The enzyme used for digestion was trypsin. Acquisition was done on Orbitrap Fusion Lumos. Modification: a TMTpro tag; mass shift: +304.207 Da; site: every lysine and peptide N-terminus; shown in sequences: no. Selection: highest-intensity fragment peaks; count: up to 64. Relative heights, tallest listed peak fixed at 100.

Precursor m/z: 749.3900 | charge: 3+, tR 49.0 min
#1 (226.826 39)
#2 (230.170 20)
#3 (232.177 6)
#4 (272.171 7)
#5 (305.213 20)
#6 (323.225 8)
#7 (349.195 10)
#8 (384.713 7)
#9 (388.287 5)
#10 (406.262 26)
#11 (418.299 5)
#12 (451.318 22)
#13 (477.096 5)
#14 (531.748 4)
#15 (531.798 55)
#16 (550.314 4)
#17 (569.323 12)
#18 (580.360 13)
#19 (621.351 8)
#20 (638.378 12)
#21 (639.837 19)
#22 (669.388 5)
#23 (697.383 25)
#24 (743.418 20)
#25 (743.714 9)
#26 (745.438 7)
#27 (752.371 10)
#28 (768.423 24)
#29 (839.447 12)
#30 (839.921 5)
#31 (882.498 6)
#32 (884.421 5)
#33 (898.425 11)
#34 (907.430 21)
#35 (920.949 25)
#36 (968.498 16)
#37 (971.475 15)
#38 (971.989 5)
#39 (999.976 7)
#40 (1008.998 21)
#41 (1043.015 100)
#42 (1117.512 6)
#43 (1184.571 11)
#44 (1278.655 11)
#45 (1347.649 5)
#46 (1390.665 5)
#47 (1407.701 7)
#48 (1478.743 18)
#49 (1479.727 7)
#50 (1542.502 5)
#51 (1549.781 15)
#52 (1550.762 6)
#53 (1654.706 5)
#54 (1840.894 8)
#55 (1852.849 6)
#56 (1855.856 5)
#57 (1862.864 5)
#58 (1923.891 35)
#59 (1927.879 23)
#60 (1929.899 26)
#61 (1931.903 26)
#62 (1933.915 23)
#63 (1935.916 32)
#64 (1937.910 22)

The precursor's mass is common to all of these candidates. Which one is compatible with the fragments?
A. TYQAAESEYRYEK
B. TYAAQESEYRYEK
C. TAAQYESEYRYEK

It is A, TYQAAESEYRYEK.

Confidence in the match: confident, 99%
Peak annotations: [(531.80, "y(5) 2+"), (406.26, "b(1)"), (697.38, "b(3)"), (920.95, "y(12) 2+"), (768.42, "b(4)"), (451.32, "y(1)"), (743.42, "y(3)"), (305.21, "tag ion"), (639.84, "y(7) 2+"), (1478.74, "y(9)"), (968.50, "b(6)"), (1549.78, "y(10)"), (580.36, "y(2)"), (839.45, "b(5)"), (569.32, "b(2)"), (1278.66, "y(7)"), (898.43, "b(12) 2+"), (1184.57, "b(8)"), (752.37, "b(10) 2+"), (743.71, "prec-NH3 3+"), (1840.89, "y(12)"), (1407.70, "y(8)"), (882.50, "y(4)-NH3"), (669.39, "a(3)"), (1390.67, "y(8)-NH3"), (1347.65, "b(9)")]